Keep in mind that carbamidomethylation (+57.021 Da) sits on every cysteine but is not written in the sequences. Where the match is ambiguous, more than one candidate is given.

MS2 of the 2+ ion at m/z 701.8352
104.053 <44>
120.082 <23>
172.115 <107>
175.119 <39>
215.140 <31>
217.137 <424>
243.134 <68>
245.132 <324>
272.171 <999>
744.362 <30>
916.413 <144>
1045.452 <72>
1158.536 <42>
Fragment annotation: 104.05: immonium M, 175.12: y1, 215.14: int. IE-CO, 217.14: a2, 243.13: int. IE, 245.13: b2, 272.17: y2, 744.36: y7, 916.41: y9, 1045.45: y10, 1158.54: y11
Top candidate: MIIEGDGQTADPR, 0.99
PTMs: none; Formula: C57H95N17O22S; Calculated mass: 1401.6558 Da; Precursor mass error: +0.0 ppm; Intensity explained: 94%; Bond coverage: 6 of 12; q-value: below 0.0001; Taxon: Caulobacter vibrioides

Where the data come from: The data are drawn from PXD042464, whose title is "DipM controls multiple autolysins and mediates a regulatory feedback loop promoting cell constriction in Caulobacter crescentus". Sample organism: Caulobacter vibrioides. Proteins were subjected to digestion with trypsin. The instrument in this experiment was Q Exactive Plus; ions were fragmented by HCD.